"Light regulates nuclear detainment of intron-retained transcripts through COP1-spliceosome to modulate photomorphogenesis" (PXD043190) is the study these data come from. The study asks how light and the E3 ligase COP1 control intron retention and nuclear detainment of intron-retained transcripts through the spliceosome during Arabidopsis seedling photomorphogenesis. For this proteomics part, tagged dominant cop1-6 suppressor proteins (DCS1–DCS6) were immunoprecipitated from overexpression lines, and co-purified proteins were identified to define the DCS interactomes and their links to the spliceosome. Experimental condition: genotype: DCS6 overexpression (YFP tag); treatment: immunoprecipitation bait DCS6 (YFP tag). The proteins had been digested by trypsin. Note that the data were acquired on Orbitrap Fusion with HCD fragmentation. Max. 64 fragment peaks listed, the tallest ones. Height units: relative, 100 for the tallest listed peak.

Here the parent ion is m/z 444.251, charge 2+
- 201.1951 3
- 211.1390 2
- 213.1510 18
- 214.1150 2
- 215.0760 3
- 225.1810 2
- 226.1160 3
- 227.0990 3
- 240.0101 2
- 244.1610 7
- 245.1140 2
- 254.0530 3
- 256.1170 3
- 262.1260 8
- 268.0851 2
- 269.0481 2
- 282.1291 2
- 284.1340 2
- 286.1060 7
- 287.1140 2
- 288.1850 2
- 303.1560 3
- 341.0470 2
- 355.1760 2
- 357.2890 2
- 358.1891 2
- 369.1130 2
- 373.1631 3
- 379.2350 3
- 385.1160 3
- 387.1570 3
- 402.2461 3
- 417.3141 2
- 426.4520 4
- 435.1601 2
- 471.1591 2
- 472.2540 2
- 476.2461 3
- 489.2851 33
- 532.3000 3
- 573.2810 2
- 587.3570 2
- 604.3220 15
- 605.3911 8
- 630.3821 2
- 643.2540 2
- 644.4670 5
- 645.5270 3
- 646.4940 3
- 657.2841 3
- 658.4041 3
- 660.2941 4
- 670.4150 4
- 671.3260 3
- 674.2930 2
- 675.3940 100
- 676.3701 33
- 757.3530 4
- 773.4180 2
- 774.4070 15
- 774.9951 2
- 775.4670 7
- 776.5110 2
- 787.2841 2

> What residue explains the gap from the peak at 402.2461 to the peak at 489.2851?
Gap: 87.0390 | Match: serine (S) | Residue mass: 87.0320

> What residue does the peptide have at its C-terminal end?
Arginine [R].

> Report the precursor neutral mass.
A neutral mass of 886.487 Da follows from (m/z − 1.00728) × 2.

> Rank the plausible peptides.
LVADSVQR (near certain)

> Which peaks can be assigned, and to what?
ion	m/z
y3	402.25
y4	489.29
y5	604.32
y7	774.41
y4-NH3	472.25

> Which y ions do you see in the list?
y3, y4, y5 and y7.

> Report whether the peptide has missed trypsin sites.
No missed sites.

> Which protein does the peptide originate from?
Mediator of RNA polymerase II transcription subunit 14 (MED14, Q9SR02), residues 1670 to 1677 (other genes whose proteins hold it: 1).

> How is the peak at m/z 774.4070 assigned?
mz=774.4070; ion=y7; description=the last 7 residues (VADSVQR), charge 1+